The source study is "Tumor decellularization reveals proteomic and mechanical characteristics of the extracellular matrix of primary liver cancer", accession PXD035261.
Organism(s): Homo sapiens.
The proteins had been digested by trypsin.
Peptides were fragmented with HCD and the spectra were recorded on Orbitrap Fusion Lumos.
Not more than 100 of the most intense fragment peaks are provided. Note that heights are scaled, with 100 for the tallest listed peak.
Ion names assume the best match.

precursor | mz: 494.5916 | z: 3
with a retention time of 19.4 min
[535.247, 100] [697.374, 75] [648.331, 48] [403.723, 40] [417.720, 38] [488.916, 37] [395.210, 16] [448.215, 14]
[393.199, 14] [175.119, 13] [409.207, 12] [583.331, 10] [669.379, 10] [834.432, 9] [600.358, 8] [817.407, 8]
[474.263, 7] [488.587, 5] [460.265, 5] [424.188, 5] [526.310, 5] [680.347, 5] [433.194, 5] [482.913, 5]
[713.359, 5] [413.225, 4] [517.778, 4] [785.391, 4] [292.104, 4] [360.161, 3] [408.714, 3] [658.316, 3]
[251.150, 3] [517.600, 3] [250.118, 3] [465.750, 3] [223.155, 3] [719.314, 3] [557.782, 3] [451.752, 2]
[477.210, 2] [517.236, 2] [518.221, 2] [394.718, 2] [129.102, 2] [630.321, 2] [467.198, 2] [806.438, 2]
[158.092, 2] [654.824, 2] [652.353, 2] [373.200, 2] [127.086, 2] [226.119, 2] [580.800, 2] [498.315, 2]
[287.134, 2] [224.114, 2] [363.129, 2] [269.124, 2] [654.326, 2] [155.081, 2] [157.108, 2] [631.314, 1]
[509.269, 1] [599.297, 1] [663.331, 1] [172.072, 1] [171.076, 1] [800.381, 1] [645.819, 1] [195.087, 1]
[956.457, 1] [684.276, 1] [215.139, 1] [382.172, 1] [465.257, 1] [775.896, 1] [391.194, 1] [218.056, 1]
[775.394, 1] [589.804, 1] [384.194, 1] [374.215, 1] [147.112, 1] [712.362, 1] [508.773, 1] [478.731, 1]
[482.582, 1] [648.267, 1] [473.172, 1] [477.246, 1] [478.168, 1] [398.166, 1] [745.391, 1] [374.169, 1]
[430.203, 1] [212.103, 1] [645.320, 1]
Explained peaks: 175.119 (y1 +R) | 391.194 (y3 +SE) | 448.215 (y4 +G) | 535.247 (y5 +S) | 648.331 (y6 +L) | 785.391 (y7 +H) | 393.199 (y7^2+) | 956.457 (y9 +GN) | 478.731 (y9^2+) | 599.297 (y12^2+ +AGL) | 663.331 (y13^2+ +Q) | 413.225 (b4) | 526.310 (b5 +L) | 583.331 (b6 +G) | 697.374 (b7 +N) | 834.432 (b8 +H) | 417.720 (b8^2+) | 474.263 (b9^2+ +L) | 517.778 (b10^2+ +S) | 589.804 (b12^2+ +GS) | 654.326 (b13^2+ +E) | 157.108 (y1-H2O) | 158.092 (y1-NH3) | 287.134 (y2-NH3) | 374.169 (y3-NH3) | 430.203 (y4-H2O) | 517.236 (y5-H2O) | 518.221 (y5-NH3) | 630.321 (y6-H2O) | 384.194 (y7-H2O^2+) | 654.824 (y13-NH3^2+) | 680.347 (b7-NH3) | 817.407 (b8-NH3) | 408.714 (b8-H2O^2+) | 409.207 (b8-NH3^2+) | 465.257 (b9-H2O^2+) | 465.750 (b9-NH3^2+) | 508.773 (b10-H2O^2+) | 509.269 (b10-NH3^2+) | 580.800 (b12-H2O^2+) | 645.320 (b13-H2O^2+) | 645.819 (b13-NH3^2+) | 498.315 (a5) | 669.379 (a7) | 806.438 (a8) | 488.587 (p-H2O^3+) | 488.916 (p-NH3^3+) | 172.072 (GN internal) | 223.155 (HL-CO internal) | 251.150 (HL internal)
Assignment: RQAGLGNHLSGSER - almost certain
Modifications: none
Elemental formula: C59H100N24O21
Intensity explained: 75%
Cleavages seen: 12 of 13
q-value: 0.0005